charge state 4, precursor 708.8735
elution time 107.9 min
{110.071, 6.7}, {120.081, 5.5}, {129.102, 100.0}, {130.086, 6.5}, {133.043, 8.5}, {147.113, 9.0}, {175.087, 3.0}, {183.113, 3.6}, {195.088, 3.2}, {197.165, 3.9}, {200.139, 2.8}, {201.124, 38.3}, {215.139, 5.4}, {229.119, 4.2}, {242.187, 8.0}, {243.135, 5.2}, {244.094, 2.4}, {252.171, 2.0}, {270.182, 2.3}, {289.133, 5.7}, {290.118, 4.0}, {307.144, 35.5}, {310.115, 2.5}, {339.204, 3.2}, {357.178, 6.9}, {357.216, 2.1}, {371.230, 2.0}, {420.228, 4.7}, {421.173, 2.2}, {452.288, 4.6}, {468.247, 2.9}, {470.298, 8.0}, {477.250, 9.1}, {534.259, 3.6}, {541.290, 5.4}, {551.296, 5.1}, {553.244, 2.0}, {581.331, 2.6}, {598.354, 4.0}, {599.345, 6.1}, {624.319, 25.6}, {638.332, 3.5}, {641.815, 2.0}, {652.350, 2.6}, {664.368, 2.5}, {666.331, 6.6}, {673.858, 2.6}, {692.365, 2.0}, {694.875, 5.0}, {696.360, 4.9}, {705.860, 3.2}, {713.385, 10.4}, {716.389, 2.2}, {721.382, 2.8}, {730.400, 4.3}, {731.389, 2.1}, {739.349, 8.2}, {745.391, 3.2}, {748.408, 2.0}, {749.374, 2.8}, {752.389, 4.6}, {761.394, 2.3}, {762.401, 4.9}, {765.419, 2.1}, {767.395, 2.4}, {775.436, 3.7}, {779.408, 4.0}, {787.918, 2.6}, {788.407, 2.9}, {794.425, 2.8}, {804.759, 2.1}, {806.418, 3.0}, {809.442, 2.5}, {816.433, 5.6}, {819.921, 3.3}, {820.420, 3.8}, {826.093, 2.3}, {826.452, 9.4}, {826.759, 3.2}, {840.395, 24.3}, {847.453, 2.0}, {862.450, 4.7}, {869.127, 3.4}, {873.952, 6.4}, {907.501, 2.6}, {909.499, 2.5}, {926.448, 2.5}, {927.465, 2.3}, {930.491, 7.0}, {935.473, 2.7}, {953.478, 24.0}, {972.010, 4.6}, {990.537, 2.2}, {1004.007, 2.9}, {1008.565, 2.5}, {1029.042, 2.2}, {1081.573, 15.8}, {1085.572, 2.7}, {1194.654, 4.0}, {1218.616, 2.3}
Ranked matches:
#1 DIKLENLM(+15.99)LDKDGHIKITDFGLC(+57.02)K (tentative)
#2 DLKLENLM(+15.99)LDKDGHIKITDFGLC(+57.02)K (tentative)
Measured neutral mass: 2831.465 Da
Fragment ions under the best match: immonium H at 110.071, immonium F at 120.081, y1-H2O at 129.102, y1-NH3 at 130.086, immonium C(cam) at 133.043, y1 at 147.113, int GH at 195.088, a2 at 201.124, int IT at 215.139, b2 at 229.119, int IK at 242.187, int LE at 243.135, int EN at 244.094, y2-H2O at 289.133, y2-NH3 at 290.118, y2 at 307.144, int DGH at 310.115, b3-H2O at 339.204, int LEN at 357.178, b3 at 357.216, int KLE at 371.230, y3 at 420.228, int TDFG at 421.173, b4-H2O at 452.288, b4 at 470.298, y4 at 477.250, y9(2+) at 541.290, b5-H2O at 581.331, b5 at 599.345, y5 at 624.319, y12(2+) at 694.875, b6-NH3 at 696.360, b6 at 713.385, y6 at 739.349, y19(3+) at 745.391, y13(2+) at 752.389, y20(3+) at 788.407, b7-NH3 at 809.442, y14(2+) at 816.433, b14(2+) at 819.921, b14(2+) M+1 at 820.420, y21(3+) at 826.093, y7 at 840.395, y15(2+) at 873.952, y16(2+) at 930.491, y8-H2O at 935.473, y8 at 953.478, y17-CH4SO(2+) at 972.010, y17(2+) at 1004.007, y9 at 1081.573, y10 at 1194.654

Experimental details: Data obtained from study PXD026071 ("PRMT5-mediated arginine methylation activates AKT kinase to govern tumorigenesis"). Origin (species): Homo sapiens. Conditions of this sample: strain: HEK293T; material: cells; genotype: HA-AKT1 overexpression; time: 48 h post transfection; extract: HA immunoprecipitation, AKT1 gel band. Digestion was done with trypsin. Acquisition details: instrument Orbitrap Fusion Lumos, fragmentation HCD.